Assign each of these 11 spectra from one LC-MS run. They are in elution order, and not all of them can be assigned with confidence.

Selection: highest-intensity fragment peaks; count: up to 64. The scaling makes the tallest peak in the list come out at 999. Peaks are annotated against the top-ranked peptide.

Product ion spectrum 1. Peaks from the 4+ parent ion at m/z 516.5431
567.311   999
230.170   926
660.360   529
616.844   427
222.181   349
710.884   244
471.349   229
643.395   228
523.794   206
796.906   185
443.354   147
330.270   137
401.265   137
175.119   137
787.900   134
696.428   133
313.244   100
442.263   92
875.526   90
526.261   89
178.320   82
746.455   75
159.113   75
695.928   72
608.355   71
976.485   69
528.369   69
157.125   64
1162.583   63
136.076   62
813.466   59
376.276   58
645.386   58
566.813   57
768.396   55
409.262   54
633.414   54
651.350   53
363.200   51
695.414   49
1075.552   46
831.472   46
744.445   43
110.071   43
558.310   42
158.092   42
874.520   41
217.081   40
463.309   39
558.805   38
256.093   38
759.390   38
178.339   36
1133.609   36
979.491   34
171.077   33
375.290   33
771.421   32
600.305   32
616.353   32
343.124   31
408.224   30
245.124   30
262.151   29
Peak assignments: y1 +R at 175.119 | y2 +S at 262.151 | y3 +T at 363.200 | y4 +Y at 526.261 | y5++ +K[+229.1629] at 442.263 | y6++ +Y at 523.794 | y7 +S at 1133.609 | y7++ at 567.311 | y8++ +V at 616.844 | y9++ +S at 660.360 | y10++ +T at 710.884 | y11++ +D at 768.396 | y12++ +G at 796.906 | b2 +K[+229.1629]I at 471.349 | b3 +G at 528.369 | b4 +D at 643.395 | b5 +T at 744.445 | b6 +S at 831.472 | y1-NH3 at 158.092 | y2-NH3 at 245.124 | y7-H2O++ at 558.310 | y9-H2O++ at 651.350 | y11-H2O++ at 759.390 | y12-H2O++ at 787.900 | b6-H2O at 813.466 | a1 at 330.270 | a2 at 443.354 | int(DT) at 217.081 | int(SYK[+229.1629]) at 608.355 | int(SYK[+229.1629]Y) at 771.421 | imm. Y at 136.076 | intact tag at 230.170
Matches:
* K[+229.1629]IGDTSVSYK[+229.1629]YTSR, probability 0.99
Formula: C86[13C]8H153N21[15N]2O28
Taxon: Homo sapiens
Order taken from the database: K1-I2

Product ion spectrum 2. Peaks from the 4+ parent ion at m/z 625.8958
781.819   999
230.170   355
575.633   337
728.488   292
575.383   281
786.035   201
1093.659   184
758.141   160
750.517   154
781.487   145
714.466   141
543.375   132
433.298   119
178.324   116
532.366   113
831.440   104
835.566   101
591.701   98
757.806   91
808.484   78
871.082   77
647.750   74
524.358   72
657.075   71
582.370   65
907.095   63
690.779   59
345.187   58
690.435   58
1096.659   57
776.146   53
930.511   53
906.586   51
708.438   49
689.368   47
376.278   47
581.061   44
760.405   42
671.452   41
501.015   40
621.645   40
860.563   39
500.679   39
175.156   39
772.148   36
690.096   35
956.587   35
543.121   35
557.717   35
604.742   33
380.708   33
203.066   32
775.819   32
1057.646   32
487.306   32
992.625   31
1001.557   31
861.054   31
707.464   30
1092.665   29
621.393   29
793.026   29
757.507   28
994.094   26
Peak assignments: y1 +K[+229.1629] at 376.278 | y2 +G at 433.298 | y3 +V at 532.366 | y5 +PV at 728.488 | y6++ +K[+229.1629] at 543.375 | y8++ +GK[+229.1629] at 750.517 | y8+++ at 500.679 | y9++ +A at 786.035 | y9+++ at 524.358 | y10++ +V at 835.566 | y11++ +A at 871.082 | y11+++ at 581.061 | y12+++ +A at 604.742 | y13++++ +K[+229.1629] at 543.121 | y14++++ +E at 575.383 | b2 +SD at 203.066 | b4 +EK[+229.1629] at 689.368 | b4++ at 345.187 | b5 +A at 760.405 | b5++ at 380.708 | b6 +A at 831.440 | b7 +V at 930.511 | b8 +A at 1001.557 | b11+++ +GK[+229.1629]K[+229.1629] at 591.701 | b13+++ +PV at 657.075 | b14+++ +V at 690.096 | p-H2O++++ at 621.393 | p-NH3++++ at 621.645 | intact tag at 230.170 | y8+++ isotope at 501.015 | y14++++ isotope at 575.633 | b14+++ isotope at 690.435
Matches:
* SDEK[+229.1629]AAVAGK[+229.1629]K[+229.1629]PVVGK[+229.1629], probability 0.99
Formula: C101[13C]16H202N24[15N]4O30
Taxon: Homo sapiens
Order taken from the database: S1-D2, G9-K10, P12-V13

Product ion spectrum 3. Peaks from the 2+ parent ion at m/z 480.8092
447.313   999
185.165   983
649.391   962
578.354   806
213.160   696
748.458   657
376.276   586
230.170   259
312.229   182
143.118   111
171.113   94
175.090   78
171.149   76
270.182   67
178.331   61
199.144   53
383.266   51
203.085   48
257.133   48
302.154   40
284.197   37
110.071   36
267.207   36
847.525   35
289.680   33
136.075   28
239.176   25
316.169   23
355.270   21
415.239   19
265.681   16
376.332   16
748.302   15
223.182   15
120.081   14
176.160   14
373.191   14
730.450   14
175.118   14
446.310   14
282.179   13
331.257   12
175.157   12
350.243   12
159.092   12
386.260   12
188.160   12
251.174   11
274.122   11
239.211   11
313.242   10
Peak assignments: y1 +K[+229.1629] at 376.276 | y2 +A at 447.313 | y3 +M at 578.354 | y4 +A at 649.391 | y5 +V at 748.458 | y6 +V at 847.525 | b2 +IV at 213.160 | b3 +V at 312.229 | b4 +A at 383.266 | a2 at 185.165 | a4 at 355.270 | int(VA-CO) at 143.118 | int(VA) at 171.113 | int(VV-CO) at 171.149 | int(AM-CO) at 175.090 | int(VV) at 199.144 | int(AM) at 203.085 | int(VVA) at 270.182 | int(AMA) at 274.122 | int(VAM) at 302.154 | int(VAMA) at 373.191 | intact tag at 230.170
Matches:
* IVVAMAK[+229.1629], probability 0.99
Formula: C41[13C]4H82N9[15N]O10S
Taxon: Homo sapiens
Order taken from the database: none

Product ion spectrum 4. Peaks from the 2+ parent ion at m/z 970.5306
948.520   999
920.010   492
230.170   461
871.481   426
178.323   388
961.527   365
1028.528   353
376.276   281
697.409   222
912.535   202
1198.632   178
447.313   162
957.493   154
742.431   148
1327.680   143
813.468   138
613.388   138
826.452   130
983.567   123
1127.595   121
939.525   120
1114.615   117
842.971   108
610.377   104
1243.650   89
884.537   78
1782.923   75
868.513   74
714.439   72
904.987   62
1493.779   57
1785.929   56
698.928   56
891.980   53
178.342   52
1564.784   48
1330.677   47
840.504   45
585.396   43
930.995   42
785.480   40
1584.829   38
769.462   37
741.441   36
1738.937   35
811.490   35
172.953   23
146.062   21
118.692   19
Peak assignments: y1 +K[+229.1629] at 376.276 | y2 +A at 447.313 | y3 +Y at 610.377 | y4 +S at 697.409 | y5 +E at 826.452 | y6 +M at 957.493 | y7 +A at 1028.528 | y8 +V at 1127.595 | y9 +A at 1198.632 | y10 +E at 1327.680 | y11++ +K[+229.1629] at 842.971 | y12++ +G at 871.481 | y13++ +P at 920.010 | b4 at 613.388 | b5 +E at 742.431 | b6 +A at 813.468 | b7 +V at 912.535 | b8 +A at 983.567 | b9 +M at 1114.615 | b10 +E at 1243.650 | b11 +S at 1330.677 | b13 +YA at 1564.784 | a4 at 585.396 | a5 at 714.439 | a7 at 884.537 | p-H2O++ at 961.527 | int(PGK[+229.1629]EAV) at 811.490 | intact tag at 230.170
Matches:
* TPGK[+229.1629]EAVAMESYAK[+229.1629], probability 0.99
Formula: C80[13C]8H144N18[15N]2O26S
Taxon: Homo sapiens
Order taken from the database: none

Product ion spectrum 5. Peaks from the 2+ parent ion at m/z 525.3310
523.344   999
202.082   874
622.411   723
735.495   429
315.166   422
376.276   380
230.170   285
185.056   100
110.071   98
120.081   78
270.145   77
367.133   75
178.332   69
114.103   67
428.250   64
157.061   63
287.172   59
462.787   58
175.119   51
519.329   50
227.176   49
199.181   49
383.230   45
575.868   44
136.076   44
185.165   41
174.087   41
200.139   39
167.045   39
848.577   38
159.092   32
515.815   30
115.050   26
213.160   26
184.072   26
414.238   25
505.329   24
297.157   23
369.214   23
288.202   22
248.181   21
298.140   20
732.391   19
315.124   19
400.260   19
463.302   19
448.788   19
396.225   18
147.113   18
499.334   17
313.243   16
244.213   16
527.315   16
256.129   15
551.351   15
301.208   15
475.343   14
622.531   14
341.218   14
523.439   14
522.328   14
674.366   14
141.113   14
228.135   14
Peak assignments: y1 +K[+229.1629] at 376.276 | y2 +F at 523.344 | y3 +V at 622.411 | y4 +L at 735.495 | y5 +I at 848.577 | b2 +SN at 202.082 | b3 +I at 315.166 | b4 +L at 428.250 | b5 +V at 527.315 | y2-H2O at 505.329 | b2-H2O at 184.072 | b2-NH3 at 185.056 | b3-H2O at 297.157 | b3-NH3 at 298.140 | a2 at 174.087 | a3 at 287.172 | int(LV-CO) at 185.165 | int(IL-CO) at 199.181 | int(NI-CO) at 200.139 | int(LV) at 213.160 | int(IL) at 227.176 | int(NI) at 228.135 | int(NIL) at 341.218 | imm. F at 120.081 | intact tag at 230.170
Matches:
* SNILVFK[+229.1629], probability 0.95
Formula: C47[13C]4H85N10[15N]O12
Taxon: Homo sapiens
Order taken from the database: S1-N2

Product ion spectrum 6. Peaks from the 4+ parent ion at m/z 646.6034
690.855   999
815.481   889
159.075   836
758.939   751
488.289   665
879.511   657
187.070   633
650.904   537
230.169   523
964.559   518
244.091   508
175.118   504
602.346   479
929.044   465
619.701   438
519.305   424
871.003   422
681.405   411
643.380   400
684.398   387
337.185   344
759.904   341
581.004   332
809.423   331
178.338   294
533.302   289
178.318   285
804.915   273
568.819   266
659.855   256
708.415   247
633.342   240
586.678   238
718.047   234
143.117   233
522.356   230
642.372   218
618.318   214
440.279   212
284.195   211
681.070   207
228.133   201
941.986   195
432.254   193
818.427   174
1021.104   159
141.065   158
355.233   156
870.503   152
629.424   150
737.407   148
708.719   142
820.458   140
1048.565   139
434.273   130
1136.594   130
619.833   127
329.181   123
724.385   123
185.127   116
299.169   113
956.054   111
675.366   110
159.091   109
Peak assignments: y1 +R at 175.118 | y4 +VSA at 432.254 | y6 +GE at 618.318 | y7++ +K[+229.1629] at 488.289 | y9++ +ID at 602.346 | y10++ +D at 659.855 | y11++ +E at 724.385 | y12++ +A at 759.904 | y16++ at 941.986 | b8++ at 533.302 | b9++ +A at 568.819 | b10++ +E at 633.342 | b11++ +D at 690.855 | b13++ +ID at 804.915 | b16+++ +K[+229.1629]GE at 718.047 | b2-NH3 at 440.279 | b4-NH3 at 684.398 | b8-NH3 at 1048.565 | intact tag at 230.169
Matches:
* [+229.1629]-ARPFPD[-18.0106]GLAEDIDK[+229.1629]GEVSAR, probability 0.35
* another sequence or form, probability 0.65

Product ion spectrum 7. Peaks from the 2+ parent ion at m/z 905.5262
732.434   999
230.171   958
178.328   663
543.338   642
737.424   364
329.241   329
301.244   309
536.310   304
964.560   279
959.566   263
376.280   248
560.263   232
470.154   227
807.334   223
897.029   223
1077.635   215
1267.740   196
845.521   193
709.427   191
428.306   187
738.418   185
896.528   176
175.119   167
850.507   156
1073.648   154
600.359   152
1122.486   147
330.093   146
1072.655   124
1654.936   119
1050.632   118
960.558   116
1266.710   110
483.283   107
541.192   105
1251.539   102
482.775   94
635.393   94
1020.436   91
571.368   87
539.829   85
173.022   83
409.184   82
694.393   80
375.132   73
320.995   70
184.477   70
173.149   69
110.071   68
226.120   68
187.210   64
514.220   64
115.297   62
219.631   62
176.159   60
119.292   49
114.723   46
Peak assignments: y1 +K[+229.1629] at 376.280 | y2 +C[+57.0215] at 536.310 | y4 +PV at 732.434 | y5 +L at 845.521 | y6 +N at 959.566 | y7 +L at 1072.655 | y9 +GH at 1266.710 | b1 +[+229.1629]-V at 329.241 | b2 +V at 428.306 | b3 +D at 543.338 | b4 +G at 600.359 | b5 +H at 737.424 | b6 +L at 850.507 | b7 +N at 964.560 | b7++ at 482.775 | b8 +L at 1077.635 | a1 at 301.244 | a5 at 709.427 | p-NH3++ at 896.528 | int(VDGH) at 409.184 | imm. H at 110.071 | intact tag at 230.171 | p-NH3++ isotope at 897.029
Matches:
* [+229.1629]-VVDGHLNLPVC[+57.0215]K[+229.1629] picked at isotope +1, probability 0.99
Formula: C75[13C]8H139N19[15N]2O21S
Taxon: Homo sapiens
Order taken from the database: P9-V10

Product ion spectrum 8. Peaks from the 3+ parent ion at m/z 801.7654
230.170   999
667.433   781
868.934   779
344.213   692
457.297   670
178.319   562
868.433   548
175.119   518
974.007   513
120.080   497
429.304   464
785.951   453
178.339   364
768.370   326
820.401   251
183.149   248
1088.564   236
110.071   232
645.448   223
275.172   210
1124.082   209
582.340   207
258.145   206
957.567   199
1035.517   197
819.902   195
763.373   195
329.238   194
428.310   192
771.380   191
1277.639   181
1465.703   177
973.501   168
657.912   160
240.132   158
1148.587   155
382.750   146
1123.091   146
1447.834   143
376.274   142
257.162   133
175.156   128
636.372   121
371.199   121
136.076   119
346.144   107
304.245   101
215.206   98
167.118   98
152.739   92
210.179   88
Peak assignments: y1 +R at 175.119 | y6 at 768.370 | y14++ at 771.380 | y15++ +P at 819.902 | y16++ +P at 868.433 | y18++ +PL at 973.501 | b1 +[+229.1629]-N at 344.213 | b2 +L at 457.297 | b4 +PL at 667.433 | a2 at 429.304 | imm. Y at 136.076 | intact tag at 230.170 | y15++ isotope at 820.401 | y16++ isotope at 868.934 | y18++ isotope at 974.007
Matches:
* [+229.1629]-NLPLPPPPPPRGGDLMAYDR picked at isotope +1, probability 0.90
Formula: C106[13C]4H173N28[15N]O29S
Taxon: Homo sapiens
Order taken from the database: P3-L4, P7-D14, L15-D19

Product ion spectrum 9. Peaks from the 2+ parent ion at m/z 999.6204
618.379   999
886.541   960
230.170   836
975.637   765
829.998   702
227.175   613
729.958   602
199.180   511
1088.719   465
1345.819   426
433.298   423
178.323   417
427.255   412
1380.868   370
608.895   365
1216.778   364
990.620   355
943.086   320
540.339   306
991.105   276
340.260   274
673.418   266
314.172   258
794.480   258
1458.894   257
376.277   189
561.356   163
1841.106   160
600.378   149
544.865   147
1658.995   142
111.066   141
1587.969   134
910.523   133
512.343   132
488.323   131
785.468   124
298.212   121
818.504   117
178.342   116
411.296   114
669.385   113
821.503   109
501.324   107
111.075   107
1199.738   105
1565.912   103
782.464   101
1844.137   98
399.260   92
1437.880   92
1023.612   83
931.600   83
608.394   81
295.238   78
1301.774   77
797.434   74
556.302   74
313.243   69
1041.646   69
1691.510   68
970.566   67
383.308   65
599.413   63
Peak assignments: y1 +K[+229.1629] at 376.277 | y2 +G at 433.298 | y3 +Q at 561.356 | y4 +G at 618.379 | y5 +K[+229.1629] at 975.637 | y6 +L at 1088.719 | y7 +Q at 1216.778 | y7++ at 608.895 | y8 +E at 1345.819 | y8++ at 673.418 | y9 +L at 1458.894 | y9++ at 729.958 | y10 +E at 1587.969 | y10++ at 794.480 | y11 +A at 1658.995 | y11++ at 829.998 | y12++ +L at 886.541 | y13++ +L at 943.086 | b2 +IL at 227.175 | b3 +L at 340.260 | b4 +A at 411.296 | b5 +E at 540.339 | b7 +LE at 782.464 | b8 +Q at 910.523 | b9 +L at 1023.612 | b10 +K[+229.1629] at 1380.868 | b11 +G at 1437.880 | y7-NH3 at 1199.738 | y7-NH3++ at 600.378 | y10-H2O++ at 785.468 | a2 at 199.180 | a5 at 512.343 | p-H2O++ at 990.620 | p-NH3++ at 991.105 | int(LLA) at 298.212 | int(LAE) at 314.172 | int(LLAE) at 427.255 | int(QLK[+229.1629]) at 599.413 | intact tag at 230.170
Matches:
* ILLAELEQLK[+229.1629]GQGK[+229.1629], probability 0.99
Formula: C85[13C]8H162N20[15N]2O25
Taxon: Homo sapiens
Order taken from the database: none

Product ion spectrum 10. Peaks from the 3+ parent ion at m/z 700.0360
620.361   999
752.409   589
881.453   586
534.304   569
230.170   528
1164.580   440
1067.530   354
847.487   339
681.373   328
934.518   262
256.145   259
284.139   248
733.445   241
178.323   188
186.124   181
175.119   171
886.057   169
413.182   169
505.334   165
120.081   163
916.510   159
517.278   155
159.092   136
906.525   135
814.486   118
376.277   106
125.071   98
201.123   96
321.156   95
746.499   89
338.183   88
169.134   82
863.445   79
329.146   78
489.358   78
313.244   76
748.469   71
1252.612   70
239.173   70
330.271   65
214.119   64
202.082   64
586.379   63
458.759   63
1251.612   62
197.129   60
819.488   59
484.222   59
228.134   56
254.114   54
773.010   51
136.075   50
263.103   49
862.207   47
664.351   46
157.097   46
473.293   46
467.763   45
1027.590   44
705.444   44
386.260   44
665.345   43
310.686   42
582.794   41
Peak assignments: y1 +R at 175.119 | y2 +Y at 338.183 | y4 +PV at 534.304 | y5 +F at 681.373 | y6 +A at 752.409 | y7 +E at 881.453 | y8 +W at 1067.530 | y9 +P at 1164.580 | y9++ at 582.794 | y10 +S at 1251.612 | b2 +K[+229.1629]F at 505.334 | b3 +D at 620.361 | b3++ at 310.686 | b4 +L at 733.445 | b5 +N at 847.487 | b6 +S at 934.518 | b6++ at 467.763 | y2-NH3 at 321.156 | y4-NH3 at 517.278 | y5-NH3 at 664.351 | y7-H2O at 863.445 | b6-H2O at 916.510 | b6-H2O++ at 458.759 | a1 at 330.271 | a5 at 819.488 | a6 at 906.525 | int(PV-CO) at 169.134 | int(PV) at 197.129 | int(NS) at 202.082 | int(LN) at 228.134 | int(PW-CO) at 256.145 | int(FD) at 263.103 | int(PW) at 284.139 | int(PWE) at 413.182 | int(PWEA) at 484.222 | imm. F at 120.081 | imm. Y at 136.075 | imm. W at 159.092 | intact tag at 230.170 | y10 isotope at 1252.612
Matches:
* K[+229.1629]FDLNSPWEAFPVYR, probability 0.98
Formula: C98[13C]4H145N22[15N]O25
Taxon: Homo sapiens
Order taken from the database: K1-F2, P12-V13

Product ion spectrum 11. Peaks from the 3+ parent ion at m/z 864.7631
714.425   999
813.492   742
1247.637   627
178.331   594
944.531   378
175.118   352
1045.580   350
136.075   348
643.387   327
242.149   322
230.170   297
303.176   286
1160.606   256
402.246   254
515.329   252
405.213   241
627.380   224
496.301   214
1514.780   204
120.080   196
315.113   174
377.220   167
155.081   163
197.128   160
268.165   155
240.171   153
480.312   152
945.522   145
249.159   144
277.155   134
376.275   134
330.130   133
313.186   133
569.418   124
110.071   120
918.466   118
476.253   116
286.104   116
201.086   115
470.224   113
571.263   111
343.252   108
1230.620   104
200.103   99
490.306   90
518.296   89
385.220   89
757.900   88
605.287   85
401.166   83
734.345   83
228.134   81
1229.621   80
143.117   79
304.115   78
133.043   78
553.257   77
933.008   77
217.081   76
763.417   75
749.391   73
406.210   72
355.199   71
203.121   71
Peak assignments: y1 +R at 175.118 | y2 +Q at 303.176 | y3 +V at 402.246 | y4 +L at 515.329 | y5 +Q at 643.387 | y6 +A at 714.425 | y7 +V at 813.492 | y8 +M at 944.531 | y9 +T at 1045.580 | y10 +D at 1160.606 | y11 +S at 1247.637 | y14++ +PGI at 757.900 | b3 +GAI at 242.149 | b4 +Y at 405.213 | b5 +L at 518.296 | y3-NH3 at 385.220 | y11-H2O at 1229.621 | y11-NH3 at 1230.620 | y14-NH3++ at 749.391 | a4 at 377.220 | int(PG) at 155.081 | int(AQ) at 200.103 | int(AE) at 201.086 | int(DT) at 217.081 | int(VQ) at 228.134 | int(IY-CO) at 249.159 | int(PGI) at 268.165 | int(IY) at 277.155 | int(SDT-H2O) at 286.104 | int(SDT) at 304.115 | int(AQL) at 313.186 | int(C[+57.0215]PG) at 315.113 | int(AEE) at 330.130 | int(PGIS) at 355.199 | int(AEEA) at 401.166 | int(PGISD) at 470.224 | imm. C(cam) at 133.043 | imm. Y at 136.075
Matches:
* GAIYLAEEAC[+57.0215]PGISDTMVAQLVQR, probability 0.99
Formula: C111H182N30O37S2
Taxon: Homo sapiens
Order taken from the database: G1-I3, A6-C10, P11-I13

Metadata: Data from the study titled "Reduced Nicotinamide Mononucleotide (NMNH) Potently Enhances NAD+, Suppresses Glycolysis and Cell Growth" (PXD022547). Source species: Homo sapiens. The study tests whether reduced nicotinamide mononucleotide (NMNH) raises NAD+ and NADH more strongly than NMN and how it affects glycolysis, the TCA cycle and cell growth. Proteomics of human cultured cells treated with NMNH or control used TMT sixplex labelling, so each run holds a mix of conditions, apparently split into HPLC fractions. Experimental condition: material: cultured cells. Proteins were proteolysed with trypsin. Peptides were fragmented with HCD and the spectra were recorded on Orbitrap Fusion Lumos.